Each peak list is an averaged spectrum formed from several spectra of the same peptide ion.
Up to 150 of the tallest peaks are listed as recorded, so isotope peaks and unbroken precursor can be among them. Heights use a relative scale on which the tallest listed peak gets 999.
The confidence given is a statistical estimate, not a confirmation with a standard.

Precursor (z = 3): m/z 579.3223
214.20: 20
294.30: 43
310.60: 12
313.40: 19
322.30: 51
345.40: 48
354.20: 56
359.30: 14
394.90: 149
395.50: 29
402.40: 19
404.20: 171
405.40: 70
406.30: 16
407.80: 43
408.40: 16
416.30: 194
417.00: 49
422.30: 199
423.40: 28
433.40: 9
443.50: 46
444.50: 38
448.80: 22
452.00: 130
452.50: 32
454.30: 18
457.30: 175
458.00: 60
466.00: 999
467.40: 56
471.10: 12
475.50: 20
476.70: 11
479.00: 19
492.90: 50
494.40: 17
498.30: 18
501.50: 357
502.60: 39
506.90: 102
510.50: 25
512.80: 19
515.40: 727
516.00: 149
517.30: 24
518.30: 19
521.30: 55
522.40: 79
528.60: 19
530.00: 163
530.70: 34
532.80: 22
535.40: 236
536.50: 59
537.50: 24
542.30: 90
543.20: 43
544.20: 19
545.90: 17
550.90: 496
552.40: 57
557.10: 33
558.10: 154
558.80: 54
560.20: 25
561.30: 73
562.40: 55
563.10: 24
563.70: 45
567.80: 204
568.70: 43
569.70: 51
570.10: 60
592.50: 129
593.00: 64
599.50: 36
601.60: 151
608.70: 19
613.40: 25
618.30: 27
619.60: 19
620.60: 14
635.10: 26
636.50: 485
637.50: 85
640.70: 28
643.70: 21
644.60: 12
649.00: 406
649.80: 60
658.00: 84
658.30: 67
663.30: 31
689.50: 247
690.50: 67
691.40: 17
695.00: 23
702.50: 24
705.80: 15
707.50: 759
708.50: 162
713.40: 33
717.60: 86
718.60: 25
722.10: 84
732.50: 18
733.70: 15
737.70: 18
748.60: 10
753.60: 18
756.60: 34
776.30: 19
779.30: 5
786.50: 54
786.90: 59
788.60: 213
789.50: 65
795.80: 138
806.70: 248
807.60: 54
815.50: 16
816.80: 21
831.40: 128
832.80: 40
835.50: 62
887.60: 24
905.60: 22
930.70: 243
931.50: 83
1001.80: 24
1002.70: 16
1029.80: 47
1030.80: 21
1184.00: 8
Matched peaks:
mz,ion
294.30,y2+
535.40,y4+
636.50,y5+
707.50,y6+
806.70,y7+
905.60,y8+
510.50,y9++
214.20,b2+
521.30,b5+
717.60,b7+
416.30,b8++
930.70,b9+
466.00,b9++
1029.80,b10+
515.40,b10++
550.90,b11++
601.60,b12++
722.10,b14++
795.80,b15++
788.60,y7-H2O+
501.50,y9-H2O++
592.50,b12-H2O++
422.30,y3+ or b4+
649.00,b13-H2O++ or y12-H2O++
658.00,y12++ or b13++
689.50,y6-H2O+ or a7+
536.50,y4+ isotope
637.50,y5+ isotope
708.50,y6+ isotope
718.60,b7+ isotope
807.60,y7+ isotope
1030.80,b10+ isotope
Assignment: VNAHVPVNVVATIQM(ox)K
Conf.: very strong, 99%
PTMs: oxidation on M15 | Matched intensity: 61% | Taxon: Gallus gallus | Residues whose order the peaks leave open: V1-N2, A3-V5, P6-V7, I13-Q14

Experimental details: Source species: Gallus gallus. Fragmentation | CID. Fragment tolerance: 0.5 m/z.